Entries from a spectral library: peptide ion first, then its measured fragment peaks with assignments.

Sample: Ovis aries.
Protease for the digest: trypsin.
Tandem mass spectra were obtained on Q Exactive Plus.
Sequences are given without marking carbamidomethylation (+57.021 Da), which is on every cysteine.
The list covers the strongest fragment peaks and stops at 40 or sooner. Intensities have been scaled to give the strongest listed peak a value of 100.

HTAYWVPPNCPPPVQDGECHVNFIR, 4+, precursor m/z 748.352
{1667.795, 27} <y14>
{1570.744, 39} <y13>
{1374.620, 27} <y11>
{1319.434, 27}
{1246.563, 37} <y10>
{1228.413, 27}
{1159.401, 42}
{1131.543, 48} <y9>
{1081.522, 40}
{1030.355, 28}
{945.471, 29} <y7>
{930.524, 27}
{929.479, 21}
{901.316, 19}
{882.928, 56} <y15^2>
{859.411, 18}
{834.402, 87} <y14^2>
{830.408, 67}
{785.873, 26} <y13^2>
{785.444, 28} <y6>
{758.362, 100} <b6>
{745.015, 23} <y19^3>
{740.351, 38} <b6-H2O>
{730.366, 26} <a6>
{683.339, 95}
{659.293, 47} <b5>
{648.382, 29} <y5>
{631.298, 24} <a5>
{549.314, 39} <y4>
{473.213, 26} <b4>
{469.186, 50} <PPNC internal>
{441.190, 41}
{421.209, 29}
{414.273, 25}
{378.177, 19}
{372.132, 15} <PNC internal>
{326.182, 18}
{309.155, 25} <PPN internal>
{239.114, 26} <b2>
{212.103, 21} <PN internal>
Probability: 99%